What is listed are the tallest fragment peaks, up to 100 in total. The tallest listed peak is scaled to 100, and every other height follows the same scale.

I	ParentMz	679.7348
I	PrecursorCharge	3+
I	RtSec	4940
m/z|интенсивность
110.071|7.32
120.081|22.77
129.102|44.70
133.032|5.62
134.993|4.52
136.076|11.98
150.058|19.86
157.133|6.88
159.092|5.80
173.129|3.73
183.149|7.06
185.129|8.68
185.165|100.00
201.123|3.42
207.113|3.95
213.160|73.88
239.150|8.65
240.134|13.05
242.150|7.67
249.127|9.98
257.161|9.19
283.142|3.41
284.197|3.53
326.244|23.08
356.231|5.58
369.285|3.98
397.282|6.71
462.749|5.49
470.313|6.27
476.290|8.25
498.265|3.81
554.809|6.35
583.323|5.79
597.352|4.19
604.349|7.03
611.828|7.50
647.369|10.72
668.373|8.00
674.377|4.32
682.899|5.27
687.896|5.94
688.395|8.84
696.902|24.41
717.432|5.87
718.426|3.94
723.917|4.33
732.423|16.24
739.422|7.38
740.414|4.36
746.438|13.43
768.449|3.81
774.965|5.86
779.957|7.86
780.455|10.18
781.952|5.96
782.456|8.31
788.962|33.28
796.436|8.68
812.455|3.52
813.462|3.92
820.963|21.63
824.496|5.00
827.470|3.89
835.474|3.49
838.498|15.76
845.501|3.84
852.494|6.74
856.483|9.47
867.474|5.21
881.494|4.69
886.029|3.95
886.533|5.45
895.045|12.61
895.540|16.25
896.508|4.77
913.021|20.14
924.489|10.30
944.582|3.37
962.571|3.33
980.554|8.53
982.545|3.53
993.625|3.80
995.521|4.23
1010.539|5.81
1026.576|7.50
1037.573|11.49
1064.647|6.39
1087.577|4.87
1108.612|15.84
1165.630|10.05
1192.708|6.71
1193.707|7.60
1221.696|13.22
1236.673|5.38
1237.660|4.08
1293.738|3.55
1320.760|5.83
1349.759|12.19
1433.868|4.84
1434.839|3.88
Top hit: LVLAPTRELAQQIQKVVM
Chance of being right: 0.99
Mass error: +0.5 ppm
Share of listed intensity explained: 41%
Backbone bonds with an ion: 10 of 17
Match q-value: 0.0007
From protein: Eukaryotic initiation factor 4A-I (EIF4A1, P60842)
Position in protein: 104-121
Species: Homo sapiens
Precursor neutral mass: 2036.183 Da
Stretches of unproven order: L1-V2, P5-A10, K15-V16
Fragment ions: y1 (150.058) | a2 (185.165) | b2 (213.160) | y2 (249.127) | VLA internal (284.197) | b3 (326.244) | QKV internal (356.231) | a4 (369.285) | b4 (397.282) | y4 (476.290) | QQIQ internal (498.265) | y5 (604.349) | PTRELA internal (668.373) | y6 (717.432) | y14-NH3²⁺ (812.455) | y14²⁺ (820.963) | y7 (845.501) | y15²⁺ (856.483) | b16-H2O²⁺ (886.029) | b16-NH3²⁺ (886.533) | b16²⁺ (895.045) | b16²⁺ isotope (895.540) | y16²⁺ (913.021) | b17²⁺ (944.582) | b10 (1064.647) | b11 (1192.708) | b11 isotope (1193.707) | b12 (1320.760) | b13 (1433.868)

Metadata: Species in the dataset: Escherichia coli and Homo sapiens. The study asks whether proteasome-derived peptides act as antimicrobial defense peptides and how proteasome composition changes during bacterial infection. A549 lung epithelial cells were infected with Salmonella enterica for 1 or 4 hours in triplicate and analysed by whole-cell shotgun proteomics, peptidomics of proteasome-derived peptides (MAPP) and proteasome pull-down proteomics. Recorded for this sample: strain: A549; material: cells. Which protease was used? None; the peptides were measured undigested. The instrument in this experiment was Orbitrap Exploris 480; ions were fragmented by HCD.